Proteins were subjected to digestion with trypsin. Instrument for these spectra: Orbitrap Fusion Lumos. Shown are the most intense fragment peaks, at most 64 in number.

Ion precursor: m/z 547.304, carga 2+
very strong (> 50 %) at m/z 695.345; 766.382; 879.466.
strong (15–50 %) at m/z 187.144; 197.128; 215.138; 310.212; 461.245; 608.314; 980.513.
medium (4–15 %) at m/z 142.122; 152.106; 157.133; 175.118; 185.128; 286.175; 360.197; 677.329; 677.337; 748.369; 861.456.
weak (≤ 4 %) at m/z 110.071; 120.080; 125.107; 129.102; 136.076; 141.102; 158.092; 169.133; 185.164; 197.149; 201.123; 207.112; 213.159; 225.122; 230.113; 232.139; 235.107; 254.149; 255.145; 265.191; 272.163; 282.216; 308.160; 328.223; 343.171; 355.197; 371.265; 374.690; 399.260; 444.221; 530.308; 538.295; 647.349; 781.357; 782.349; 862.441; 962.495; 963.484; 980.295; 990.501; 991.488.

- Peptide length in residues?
  Its length is 10 residues.

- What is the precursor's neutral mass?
  Neutral mass: 1092.593 Da; formula: (m/z − 1.00728) × 2.

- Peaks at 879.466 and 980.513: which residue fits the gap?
  They sit 101.047 apart, and that matches threonine (T) (residue mass 101.048).

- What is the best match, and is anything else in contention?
  LTLASFTQGR
ID confidence: near certain, 99%

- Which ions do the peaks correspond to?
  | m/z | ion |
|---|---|
| 120.080 | immonium F |
| 157.133 | internal-LA-CO |
| 158.092 | y1-NH3+ |
| 175.118 | y1+ |
| 185.128 | internal-LA |
| 187.144 | a2+ |
| 197.128 | b2-H2O+ |
| 207.112 | internal-SF-CO |
| 215.138 | b2+ |
| 230.113 | internal-TQ |
| 232.139 | y2+ |
| 235.107 | internal-SF |
| 286.175 | internal-TLA |
| 310.212 | b3-H2O+ |
| 328.223 | b3+ |
| 343.171 | y3-NH3+ |
| 360.197 | y3+ |
| 371.265 | a4+ |
| 374.690 | y7-H2O++ |
| 399.260 | b4+ |
| 444.221 | y4-NH3+ |
| 461.245 | y4+ |
| 538.295 | parent-H2O++ |
| 608.314 | y5+ |
| 677.337 | y6-H2O+ |
| 695.345 | y6+ |
| 748.369 | y7-H2O+ |
| 766.382 | y7+ |
| 861.456 | y8-H2O+ |
| 862.441 | y8-NH3+ |
| 879.466 | y8+ |
| 962.495 | y9-H2O+ |
| 963.484 | y9-NH3+ |
| 980.513 | y9+ |

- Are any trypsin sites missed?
  There are none.

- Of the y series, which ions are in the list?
  y1, y2, y3, y4, y5, y6, y7, y8 and y9.